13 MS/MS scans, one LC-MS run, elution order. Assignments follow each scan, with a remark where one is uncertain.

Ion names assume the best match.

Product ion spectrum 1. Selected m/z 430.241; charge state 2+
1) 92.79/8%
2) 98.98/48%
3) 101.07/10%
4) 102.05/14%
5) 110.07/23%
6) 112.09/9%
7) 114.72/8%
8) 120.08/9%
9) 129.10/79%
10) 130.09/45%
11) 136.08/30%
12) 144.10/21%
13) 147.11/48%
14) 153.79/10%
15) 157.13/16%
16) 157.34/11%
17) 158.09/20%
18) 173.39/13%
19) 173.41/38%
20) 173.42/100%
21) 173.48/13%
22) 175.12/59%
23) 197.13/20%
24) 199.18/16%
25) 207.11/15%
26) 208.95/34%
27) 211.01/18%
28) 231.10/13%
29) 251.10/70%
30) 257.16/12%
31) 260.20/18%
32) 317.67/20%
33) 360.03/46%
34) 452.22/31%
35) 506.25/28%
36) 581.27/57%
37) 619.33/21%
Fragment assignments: no assignments
Putative IDs: not identified

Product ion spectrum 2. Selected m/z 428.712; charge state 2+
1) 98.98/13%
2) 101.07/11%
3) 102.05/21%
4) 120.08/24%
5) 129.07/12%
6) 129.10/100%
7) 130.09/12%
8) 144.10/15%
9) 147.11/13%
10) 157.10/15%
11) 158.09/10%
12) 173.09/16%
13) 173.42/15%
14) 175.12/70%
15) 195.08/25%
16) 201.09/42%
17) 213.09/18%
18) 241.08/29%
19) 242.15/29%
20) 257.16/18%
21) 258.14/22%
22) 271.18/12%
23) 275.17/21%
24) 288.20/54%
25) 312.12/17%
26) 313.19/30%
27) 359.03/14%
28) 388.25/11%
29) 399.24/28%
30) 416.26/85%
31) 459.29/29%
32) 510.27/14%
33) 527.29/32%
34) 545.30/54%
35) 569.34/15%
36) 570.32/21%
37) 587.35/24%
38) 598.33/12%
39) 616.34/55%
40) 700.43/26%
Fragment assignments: 175.12 -> y1+; 288.20 -> y2+; 416.26 -> y3+; 545.30 -> y4+; 616.34 -> y5+; 241.08 -> b2+; 312.12 -> b3+; 158.09 -> y1-NH3+; 271.18 -> y2-NH3+; 399.24 -> y3-NH3+; 527.29 -> y4-H2O+; 598.33 -> y5-H2O+; 213.09 -> a2+; 173.09 -> int(EA-CO); 201.09 -> int(EA); 242.15 -> int(QL); 101.07 -> imm. Q; 102.05 -> imm. E
Putative IDs: {"(-17.03)-QEAEQLR": "90%"}
Theoretical neutral mass: 855.4086 Da; Order taken from the database: Q1-E2

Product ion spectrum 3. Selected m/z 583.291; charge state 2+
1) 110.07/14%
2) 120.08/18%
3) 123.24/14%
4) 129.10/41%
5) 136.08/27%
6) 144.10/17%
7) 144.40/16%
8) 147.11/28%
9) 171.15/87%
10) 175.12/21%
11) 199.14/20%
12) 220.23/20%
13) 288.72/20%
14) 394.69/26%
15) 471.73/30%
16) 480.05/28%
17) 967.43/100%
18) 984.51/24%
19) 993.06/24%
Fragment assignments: no assignments
Putative IDs: no peptide assigned

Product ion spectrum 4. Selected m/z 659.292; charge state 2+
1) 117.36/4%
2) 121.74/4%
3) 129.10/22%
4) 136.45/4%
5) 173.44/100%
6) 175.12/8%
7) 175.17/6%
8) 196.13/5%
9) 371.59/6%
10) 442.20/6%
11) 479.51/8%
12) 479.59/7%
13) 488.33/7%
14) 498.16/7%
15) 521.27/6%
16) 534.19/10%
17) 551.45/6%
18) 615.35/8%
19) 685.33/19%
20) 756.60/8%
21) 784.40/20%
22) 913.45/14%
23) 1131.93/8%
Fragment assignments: 175.12 -> y1+; 685.33 -> y5+; 784.40 -> y6+; 913.45 -> y7+; 521.27 -> y8++; 534.19 -> b4+
Putative IDs: {"C[+58.0055]DKEVYFAER": "90%"}

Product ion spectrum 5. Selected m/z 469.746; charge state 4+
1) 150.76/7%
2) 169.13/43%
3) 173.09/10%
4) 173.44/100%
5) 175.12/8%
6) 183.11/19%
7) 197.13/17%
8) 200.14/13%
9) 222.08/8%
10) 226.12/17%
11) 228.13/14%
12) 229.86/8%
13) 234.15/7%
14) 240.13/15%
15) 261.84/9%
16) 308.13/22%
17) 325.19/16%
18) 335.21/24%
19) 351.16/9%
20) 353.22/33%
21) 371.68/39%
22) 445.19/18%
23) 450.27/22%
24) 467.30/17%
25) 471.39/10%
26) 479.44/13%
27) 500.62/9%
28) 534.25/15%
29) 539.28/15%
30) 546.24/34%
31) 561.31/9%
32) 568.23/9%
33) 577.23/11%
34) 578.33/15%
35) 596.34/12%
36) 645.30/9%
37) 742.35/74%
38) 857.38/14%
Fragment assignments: 308.13 -> y2+; 445.19 -> y3+; 546.24 -> y4+; 645.30 -> y5+; 742.35 -> y6+; 371.68 -> y6++; 857.38 -> y7+; 596.34 -> b5+; 534.25 -> y9-NH3++; 240.13 -> b2-H2O+; 353.22 -> b3-H2O+; 450.27 -> b4-H2O+; 578.33 -> b5-H2O+; 169.13 -> int(PV-CO); 197.13 -> int(PV); 200.14 -> int(VQ-CO); 226.12 -> int(PQ); 228.13 -> int(VQ); 325.19 -> int(QPV); 467.30 -> int(KLPQ); 539.28 -> int(PVQVD)
Putative IDs: {"EKLPQPVQVDPVTHC[+58.0055]K": "90%"}

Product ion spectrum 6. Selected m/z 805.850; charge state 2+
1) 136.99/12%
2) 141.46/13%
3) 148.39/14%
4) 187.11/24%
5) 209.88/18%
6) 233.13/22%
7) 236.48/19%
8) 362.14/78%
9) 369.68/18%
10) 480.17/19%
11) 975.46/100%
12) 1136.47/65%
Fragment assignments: 975.46 -> y9+; 1136.47 -> y10+; 362.14 -> b3+; 187.11 -> a2+
Putative IDs: {"DVM[+15.9949]IC[+58.0055]PDTSLEDAK": "60%"}

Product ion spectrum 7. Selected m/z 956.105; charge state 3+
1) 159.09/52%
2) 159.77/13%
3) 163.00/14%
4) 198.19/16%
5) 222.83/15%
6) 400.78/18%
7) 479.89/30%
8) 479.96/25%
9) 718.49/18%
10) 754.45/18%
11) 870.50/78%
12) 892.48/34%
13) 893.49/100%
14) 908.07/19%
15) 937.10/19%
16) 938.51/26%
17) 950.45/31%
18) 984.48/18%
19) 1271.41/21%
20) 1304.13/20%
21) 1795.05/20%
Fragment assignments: no assignments
Putative IDs: none found

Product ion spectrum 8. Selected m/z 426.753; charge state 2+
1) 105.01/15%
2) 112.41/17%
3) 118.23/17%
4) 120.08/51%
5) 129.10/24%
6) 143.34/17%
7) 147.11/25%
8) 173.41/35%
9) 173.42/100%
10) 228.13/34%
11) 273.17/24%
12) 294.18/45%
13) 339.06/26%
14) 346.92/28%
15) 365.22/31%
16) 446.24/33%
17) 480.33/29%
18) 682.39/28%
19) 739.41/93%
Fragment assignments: 147.11 -> y1+; 294.18 -> y2+; 365.22 -> y3+; 682.39 -> y6+; 739.41 -> y7+; 228.13 -> b3+; 129.10 -> y1-H2O+; 120.08 -> imm. F
Putative IDs: {"IGGIFAFK": "95%"}
Theoretical neutral mass: 851.4905 Da; Order taken from the database: I4-F5

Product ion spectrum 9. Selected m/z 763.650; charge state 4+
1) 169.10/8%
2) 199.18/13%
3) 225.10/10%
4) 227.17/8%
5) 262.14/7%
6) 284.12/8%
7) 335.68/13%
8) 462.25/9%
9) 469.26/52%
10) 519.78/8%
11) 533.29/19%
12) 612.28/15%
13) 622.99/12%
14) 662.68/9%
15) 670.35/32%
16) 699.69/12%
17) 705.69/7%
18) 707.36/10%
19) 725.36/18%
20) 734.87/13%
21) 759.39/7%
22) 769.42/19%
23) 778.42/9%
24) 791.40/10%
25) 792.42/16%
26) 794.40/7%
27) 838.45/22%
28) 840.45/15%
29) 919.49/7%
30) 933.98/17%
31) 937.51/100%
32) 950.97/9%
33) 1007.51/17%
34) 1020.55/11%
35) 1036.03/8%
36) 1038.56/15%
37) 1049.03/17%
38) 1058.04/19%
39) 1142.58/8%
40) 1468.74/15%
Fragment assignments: 262.14 -> y2+; 462.25 -> y4+; 533.29 -> y5+; 670.35 -> y6+; 335.68 -> y6++; 769.42 -> y7+; 840.45 -> y8+; 1468.74 -> y14+; 734.87 -> y14++; 950.97 -> y18++; 227.17 -> b2+; 612.28 -> b5+; 725.36 -> b6+; 838.45 -> b7+; 937.51 -> b8+; 469.26 -> b8++; 1038.56 -> b9+; 519.78 -> b9++; 792.42 -> b14++; 933.98 -> b17++; 622.99 -> b17+++; 1007.51 -> b18++; 1058.04 -> b19++; 705.69 -> b19+++; 794.40 -> y15-H2O++; 707.36 -> b6-H2O+; 919.49 -> b8-H2O+; 1020.55 -> b9-H2O+; 1049.03 -> b19-H2O++; 199.18 -> a2+; 759.39 -> p-NH3++++; 169.10 -> int(PA); 225.10 -> int(SH); 284.12 -> int(PAD)
Putative IDs: {"LLSHC[+58.0055]LLVTLASHHPADFTPAVHASLDK": "90%"}

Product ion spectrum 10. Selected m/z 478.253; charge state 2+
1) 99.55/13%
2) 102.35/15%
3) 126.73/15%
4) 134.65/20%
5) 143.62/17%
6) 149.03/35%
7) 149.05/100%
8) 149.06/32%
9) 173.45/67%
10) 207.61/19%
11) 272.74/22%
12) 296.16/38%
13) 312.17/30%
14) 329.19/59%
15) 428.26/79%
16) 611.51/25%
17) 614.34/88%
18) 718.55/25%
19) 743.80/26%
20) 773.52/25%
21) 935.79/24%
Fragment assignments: no assignments
Putative IDs: unassigned

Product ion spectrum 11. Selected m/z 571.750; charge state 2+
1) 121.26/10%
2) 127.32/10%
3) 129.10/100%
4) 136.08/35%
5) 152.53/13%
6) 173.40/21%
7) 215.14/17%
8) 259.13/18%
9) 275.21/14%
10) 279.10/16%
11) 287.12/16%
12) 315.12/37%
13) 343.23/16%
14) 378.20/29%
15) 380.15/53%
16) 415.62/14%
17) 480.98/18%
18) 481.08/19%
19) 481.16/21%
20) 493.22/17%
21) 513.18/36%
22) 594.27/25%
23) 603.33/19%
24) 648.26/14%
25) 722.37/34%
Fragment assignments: no assignments
Putative IDs: none found

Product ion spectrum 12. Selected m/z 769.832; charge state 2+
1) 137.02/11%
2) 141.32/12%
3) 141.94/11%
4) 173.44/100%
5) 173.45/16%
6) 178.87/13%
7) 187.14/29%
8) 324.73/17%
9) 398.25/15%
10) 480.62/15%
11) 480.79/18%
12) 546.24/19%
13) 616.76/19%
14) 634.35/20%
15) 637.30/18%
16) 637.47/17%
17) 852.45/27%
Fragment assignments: 634.35 -> y6+; 852.45 -> y8+
Putative IDs: {"[-17.0265]-QWNNC[+58.0055]AFLESSAK": "60%"}

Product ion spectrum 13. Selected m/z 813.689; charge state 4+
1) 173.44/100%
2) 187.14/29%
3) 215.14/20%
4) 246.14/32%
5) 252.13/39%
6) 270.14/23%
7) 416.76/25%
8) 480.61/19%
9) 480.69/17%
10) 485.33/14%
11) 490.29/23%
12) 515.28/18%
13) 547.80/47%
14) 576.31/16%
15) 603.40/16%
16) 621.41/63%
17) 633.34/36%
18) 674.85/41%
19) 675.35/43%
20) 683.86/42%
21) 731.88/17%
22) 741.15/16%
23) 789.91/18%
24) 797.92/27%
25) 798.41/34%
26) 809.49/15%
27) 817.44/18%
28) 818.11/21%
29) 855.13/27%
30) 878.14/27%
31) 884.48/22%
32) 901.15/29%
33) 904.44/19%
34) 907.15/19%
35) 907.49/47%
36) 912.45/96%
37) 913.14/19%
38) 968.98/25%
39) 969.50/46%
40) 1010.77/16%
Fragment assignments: no assignments
Putative IDs: no peptide assigned

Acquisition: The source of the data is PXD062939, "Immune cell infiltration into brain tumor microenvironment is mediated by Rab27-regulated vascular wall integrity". Sampled organism(s): Mus musculus. The study asks how the small GTPase Rab27 shapes brain vascular integrity and immune cell entry into brain tumors. CD31-positive endothelial cells were sorted from brains of Rab27a/b double heterozygous and double knockout mice, from normal brain and from GL261 glioma tumors, and compared by label-free proteomics. Brains digested with collagenase/dispase, Percoll cleanup, anti-CD31-APC FACS sorting into RIPA lysis buffer; label-free LC-MS/MS on Orbitrap Fusion (MS1 120k, HCD MS2 15k), Mascot search, Scaffold spectral counting. Experimental condition: genotype: Rab27a/b double heterozygous; time: 3 months of age. Peptides were produced with trypsin as the protease. Instrument | Orbitrap Fusion.